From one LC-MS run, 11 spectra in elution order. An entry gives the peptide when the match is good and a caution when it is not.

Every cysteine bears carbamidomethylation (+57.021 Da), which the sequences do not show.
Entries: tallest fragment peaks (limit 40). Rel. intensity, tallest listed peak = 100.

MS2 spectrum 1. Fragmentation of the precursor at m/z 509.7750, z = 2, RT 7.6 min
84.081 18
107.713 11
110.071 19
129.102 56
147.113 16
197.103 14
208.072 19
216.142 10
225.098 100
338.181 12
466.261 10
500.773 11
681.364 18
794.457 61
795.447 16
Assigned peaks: y1+ (147.11) | y5+ (681.36) | y6+ (794.46) | y7++ (466.26) | b2+ (225.10) | b3+ (338.18) | y1-H2O+ (129.10) | a2+ (197.10) | precursor-H2O++ (500.77) | imm. K-NH3 (84.08) | imm. H (110.07)
Proposed peptide: SHLNRYTK, probability 90%
Chemical formula: C44H71N15O13
Mass error: -0.1 ppm
Intensity explained: 86%
Neutral mass: 1017.535 Da

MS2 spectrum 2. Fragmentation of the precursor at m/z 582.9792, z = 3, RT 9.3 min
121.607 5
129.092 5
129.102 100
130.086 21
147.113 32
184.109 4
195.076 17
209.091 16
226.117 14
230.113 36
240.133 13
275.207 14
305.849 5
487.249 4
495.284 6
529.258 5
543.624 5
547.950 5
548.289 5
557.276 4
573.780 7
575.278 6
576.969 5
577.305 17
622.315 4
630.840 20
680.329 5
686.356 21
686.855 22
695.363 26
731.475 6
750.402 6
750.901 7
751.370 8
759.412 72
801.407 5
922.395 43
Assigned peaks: none
Proposed peptide: unidentified
Neutral mass: 1745.916 Da

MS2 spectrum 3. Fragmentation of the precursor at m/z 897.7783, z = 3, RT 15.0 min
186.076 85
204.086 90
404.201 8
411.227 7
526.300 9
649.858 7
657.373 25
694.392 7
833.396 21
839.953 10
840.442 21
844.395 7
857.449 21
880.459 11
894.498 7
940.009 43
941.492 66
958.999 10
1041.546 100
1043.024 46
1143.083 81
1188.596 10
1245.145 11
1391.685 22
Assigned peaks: none
Proposed peptide: no peptide assigned
Neutral mass: 2690.313 Da

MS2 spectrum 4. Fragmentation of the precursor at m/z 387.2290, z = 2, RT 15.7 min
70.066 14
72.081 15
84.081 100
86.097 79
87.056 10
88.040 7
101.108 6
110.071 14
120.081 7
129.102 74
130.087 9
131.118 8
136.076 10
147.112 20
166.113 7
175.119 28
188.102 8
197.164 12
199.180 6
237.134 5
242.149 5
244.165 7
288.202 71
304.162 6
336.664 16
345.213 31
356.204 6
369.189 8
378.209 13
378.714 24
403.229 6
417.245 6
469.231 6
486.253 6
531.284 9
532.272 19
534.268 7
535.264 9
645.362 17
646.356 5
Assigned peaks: y1+ (147.11) | y5+ (532.27) | y6+ (645.36) | y1-H2O+ (129.10) | y1-NH3+ (130.09) | a1+ (101.11) | precursor-NH3++ (378.71) | imm. K-NH3 (84.08) | imm. L/I (86.10)
Proposed peptide: KLAQEGK, probability 60%; alternatively KINSSPK, probability 5%
Different peptides fit this precursor.
Neutral mass: 772.443 Da

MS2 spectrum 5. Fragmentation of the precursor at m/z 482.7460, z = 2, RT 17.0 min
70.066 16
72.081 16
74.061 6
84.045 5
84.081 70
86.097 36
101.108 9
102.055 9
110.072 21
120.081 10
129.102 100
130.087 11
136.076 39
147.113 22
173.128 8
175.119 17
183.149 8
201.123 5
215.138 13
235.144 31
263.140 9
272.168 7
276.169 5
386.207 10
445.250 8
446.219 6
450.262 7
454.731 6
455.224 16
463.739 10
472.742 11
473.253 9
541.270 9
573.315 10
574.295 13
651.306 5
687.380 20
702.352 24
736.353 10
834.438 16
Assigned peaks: none
Proposed peptide: unidentified
Neutral mass: 963.477 Da

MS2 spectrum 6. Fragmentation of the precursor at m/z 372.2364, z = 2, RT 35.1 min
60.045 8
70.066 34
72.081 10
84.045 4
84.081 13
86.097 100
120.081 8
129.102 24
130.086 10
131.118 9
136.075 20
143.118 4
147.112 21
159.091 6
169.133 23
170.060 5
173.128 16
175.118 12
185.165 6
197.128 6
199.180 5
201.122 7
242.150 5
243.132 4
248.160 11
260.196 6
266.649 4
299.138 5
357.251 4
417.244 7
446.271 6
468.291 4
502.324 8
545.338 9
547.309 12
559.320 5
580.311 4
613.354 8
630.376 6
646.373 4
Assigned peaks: y1+ (147.11) | y2+ (260.20) | y4+ (502.32) | y6+ (630.38) | b3+ (242.15) | y1-H2O+ (129.10) | y1-NH3+ (130.09) | y6-NH3+ (613.35) | a2+ (143.12) | imm. E-H2O (84.05) | imm. K-NH3 (84.08) | imm. L/I (86.10)
Proposed peptide: LGAELIK, probability 60%; alternatively LGAEILK, probability 5%
Leucine and isoleucine cannot be told apart here.
Neutral mass: 742.458 Da

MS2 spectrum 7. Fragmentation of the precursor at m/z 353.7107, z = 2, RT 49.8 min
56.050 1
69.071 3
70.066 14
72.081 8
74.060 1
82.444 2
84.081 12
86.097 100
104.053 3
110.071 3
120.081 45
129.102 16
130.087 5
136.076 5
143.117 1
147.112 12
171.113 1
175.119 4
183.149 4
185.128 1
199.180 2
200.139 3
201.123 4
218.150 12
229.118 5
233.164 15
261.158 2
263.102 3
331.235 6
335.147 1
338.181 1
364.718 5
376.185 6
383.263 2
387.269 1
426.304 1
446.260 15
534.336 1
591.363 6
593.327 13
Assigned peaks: none
Proposed peptide: no peptide assigned
Neutral mass: 705.407 Da

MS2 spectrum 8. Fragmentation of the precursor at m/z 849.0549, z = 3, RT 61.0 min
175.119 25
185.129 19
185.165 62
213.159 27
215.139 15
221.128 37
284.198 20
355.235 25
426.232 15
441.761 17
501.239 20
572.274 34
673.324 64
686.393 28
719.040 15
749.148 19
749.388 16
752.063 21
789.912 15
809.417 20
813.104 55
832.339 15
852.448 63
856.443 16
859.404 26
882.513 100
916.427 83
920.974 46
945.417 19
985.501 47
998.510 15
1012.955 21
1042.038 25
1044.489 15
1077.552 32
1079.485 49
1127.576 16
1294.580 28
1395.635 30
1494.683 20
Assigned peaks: none
Proposed peptide: no confident match
Neutral mass: 2544.143 Da

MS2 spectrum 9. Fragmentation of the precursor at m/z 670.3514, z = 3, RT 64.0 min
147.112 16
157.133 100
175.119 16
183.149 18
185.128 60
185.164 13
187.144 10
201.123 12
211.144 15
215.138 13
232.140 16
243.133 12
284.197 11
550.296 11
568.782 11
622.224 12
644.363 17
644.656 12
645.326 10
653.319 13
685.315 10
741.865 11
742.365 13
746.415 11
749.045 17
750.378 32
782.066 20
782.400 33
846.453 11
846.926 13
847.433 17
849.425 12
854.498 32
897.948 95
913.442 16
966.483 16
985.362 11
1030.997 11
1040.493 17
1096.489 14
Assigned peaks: none
Proposed peptide: no reliable match
Neutral mass: 2008.032 Da

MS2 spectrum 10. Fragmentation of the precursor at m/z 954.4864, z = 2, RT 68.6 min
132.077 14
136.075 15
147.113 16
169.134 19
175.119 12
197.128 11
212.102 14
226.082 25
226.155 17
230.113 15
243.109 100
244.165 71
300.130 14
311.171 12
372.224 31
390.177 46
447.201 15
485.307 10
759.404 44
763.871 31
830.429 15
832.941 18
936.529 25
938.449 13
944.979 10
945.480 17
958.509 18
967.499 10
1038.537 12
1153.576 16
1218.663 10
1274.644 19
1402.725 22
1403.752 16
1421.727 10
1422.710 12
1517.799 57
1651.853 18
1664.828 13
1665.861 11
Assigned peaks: y1+ (175.12) | b15+ (1517.80) | precursor-H2O++ (945.48)
Proposed peptide: LAGGENLGFNNAVFLSER, probability 40%
Neutral mass: 1906.958 Da

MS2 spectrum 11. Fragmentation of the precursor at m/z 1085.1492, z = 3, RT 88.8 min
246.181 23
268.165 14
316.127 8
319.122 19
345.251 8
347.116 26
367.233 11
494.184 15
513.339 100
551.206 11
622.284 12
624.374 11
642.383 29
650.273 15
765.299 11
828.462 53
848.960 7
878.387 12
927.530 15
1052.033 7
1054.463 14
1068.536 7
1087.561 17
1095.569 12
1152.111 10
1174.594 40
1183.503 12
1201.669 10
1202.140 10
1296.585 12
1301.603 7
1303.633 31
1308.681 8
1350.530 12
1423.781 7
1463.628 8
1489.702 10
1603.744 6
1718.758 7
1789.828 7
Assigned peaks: none
Proposed peptide: unassigned
Neutral mass: 3252.426 Da

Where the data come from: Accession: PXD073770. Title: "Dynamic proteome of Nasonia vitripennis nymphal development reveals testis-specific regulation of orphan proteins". The biological source of the sample is Nasonia vitripennis. Protease used: trypsin. The instrument was Q Exactive HF.